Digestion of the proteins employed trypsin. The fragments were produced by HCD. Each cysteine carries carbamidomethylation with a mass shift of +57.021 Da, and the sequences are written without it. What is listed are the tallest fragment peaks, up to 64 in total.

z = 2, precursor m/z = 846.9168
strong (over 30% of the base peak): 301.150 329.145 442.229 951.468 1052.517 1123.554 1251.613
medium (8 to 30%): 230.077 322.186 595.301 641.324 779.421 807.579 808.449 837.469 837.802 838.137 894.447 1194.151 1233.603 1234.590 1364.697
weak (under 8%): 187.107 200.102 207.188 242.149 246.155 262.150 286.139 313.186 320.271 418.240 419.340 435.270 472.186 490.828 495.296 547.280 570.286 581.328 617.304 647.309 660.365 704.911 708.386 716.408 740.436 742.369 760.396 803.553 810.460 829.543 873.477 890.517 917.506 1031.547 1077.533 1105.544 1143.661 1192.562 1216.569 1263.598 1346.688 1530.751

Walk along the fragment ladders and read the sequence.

Precursor record: m/z 846.9168 | charge 2+ | neutral mass 1691.819 Da.

Series: y; read from: C-terminus; start: water plus a proton (19.018):
y2 322.186: +303.168 = possibly F + R (order not shown)
y3 435.270: +113.084 = L/I
y4 595.301: +160.031 = C(+57.02)
y5 708.386: +113.085 = L/I
y6 779.421: +71.035 = A
y7 894.447: +115.026 = D
y8 951.468: +57.021 = G
y9 1052.517: +101.049 = T
y10 1123.554: +71.037 = A
y11 1251.613: +128.059 = Q
y12 1364.697: +113.084 = L/I
The gap from the last y ion to the whole peptide (MH+) is 328.13, which corresponds to a stretch that the mass alone does not identify

The b series goes from the N-terminus, and its starting value is a proton (1.007):
b2 230.077: +229.070 = possibly D + N (order not shown)
b3 329.145: +99.068 = V
b4 442.229: +113.084 = L/I
b5 570.286: +128.057 = Q
b6 641.324: +71.038 = A
b7 742.369: +101.045 = T

What the steps support is <gap 229.070>VLQATGDALCL<gap 303.168>; they leave the rest open. Leu and Ile weigh the same, so both are written L.

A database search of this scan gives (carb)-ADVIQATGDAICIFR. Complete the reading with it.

(carb)-AD accounts for the 229.070 gap (calc. 229.070).
FR accounts for the 303.168 gap (calc. 303.170).
Whole peptide: calculated 1691.830 Da, measured 1691.819.

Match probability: 99%
Annotation:
200.102 → int. QA
230.077 → b2
242.149 → int. IQ
301.150 → a3
313.186 → int. IQA
322.186 → y2
329.145 → b3
418.240 → y3-NH3
435.270 → y3
442.229 → b4
570.286 → b5
595.301 → y4
617.304 → y11-H2O++
641.324 → b6
708.386 → y5
742.369 → b7
779.421 → y6
894.447 → y7
951.468 → y8
1052.517 → y9
1105.544 → y10-H2O
1123.554 → y10
1233.603 → y11-H2O
1234.590 → y11-NH3
1251.613 → y11
1346.688 → y12-H2O
1364.697 → y12